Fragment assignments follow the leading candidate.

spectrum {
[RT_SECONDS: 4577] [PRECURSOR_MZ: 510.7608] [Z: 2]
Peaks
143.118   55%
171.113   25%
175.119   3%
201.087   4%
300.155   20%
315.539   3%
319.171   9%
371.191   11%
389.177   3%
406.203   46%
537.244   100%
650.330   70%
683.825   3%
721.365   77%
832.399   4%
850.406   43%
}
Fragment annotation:
- 175.119: y1
- 319.171: y3
- 406.203: y4
- 537.244: y5
- 650.330: y6
- 721.365: y7
- 850.406: y8
- 171.113: b2
- 300.155: b3
- 371.191: b4
- 389.177: y4-NH3
- 832.399: y8-H2O
- 143.118: a2
- 201.087: int EA
First choice: GLEALMSSGR - 0.99
Modifications: none; Molecular formula: C41H73N13O15S; Matched intensity: 99%; Backbone bonds with an ion: 7 of 9; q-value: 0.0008; Protein match: Sestrin-2 (SESN2, P58004); Position in protein: 66-75; Species: Homo sapiens; Peptide ends: one end was not made by the enzyme; Stretches of unproven order: G1-L2, S8-G9

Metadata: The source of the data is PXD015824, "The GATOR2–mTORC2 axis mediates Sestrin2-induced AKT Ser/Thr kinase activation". The specimen is from Homo sapiens. Sample conditions: strain: HepG2; material: cell lysate; extract: anti-Flag pull-down; time: 24 h after adenovirus. The enzyme used for digestion was trypsin. Acquisition details: instrument Orbitrap Fusion, fragmentation HCD.